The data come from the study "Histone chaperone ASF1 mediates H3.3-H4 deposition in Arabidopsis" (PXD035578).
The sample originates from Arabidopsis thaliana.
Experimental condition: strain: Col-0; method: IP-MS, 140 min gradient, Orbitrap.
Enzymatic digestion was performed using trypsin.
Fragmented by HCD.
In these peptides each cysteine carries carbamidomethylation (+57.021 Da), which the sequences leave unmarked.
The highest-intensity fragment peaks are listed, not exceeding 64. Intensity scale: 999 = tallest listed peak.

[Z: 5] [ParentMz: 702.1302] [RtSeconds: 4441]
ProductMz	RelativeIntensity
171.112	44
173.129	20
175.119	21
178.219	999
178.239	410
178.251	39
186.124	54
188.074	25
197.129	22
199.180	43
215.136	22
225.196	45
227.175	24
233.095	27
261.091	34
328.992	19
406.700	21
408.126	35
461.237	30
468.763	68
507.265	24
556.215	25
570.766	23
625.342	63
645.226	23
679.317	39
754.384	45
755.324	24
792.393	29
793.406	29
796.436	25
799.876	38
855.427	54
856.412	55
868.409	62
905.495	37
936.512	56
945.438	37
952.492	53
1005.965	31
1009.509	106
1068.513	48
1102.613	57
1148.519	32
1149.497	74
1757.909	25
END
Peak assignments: y1 (175.119) | y5 (625.342) | y6 (754.384) | y7 (855.427) | y8 (952.492) | y9 (1009.509) | b2 (261.091) | a2 (233.095)
Match: MESQNQPSHENPIVHEIPSDVEGPTEELAHR
Match confidence: uncertain, 60%
Measured neutral mass: 3505.615 Da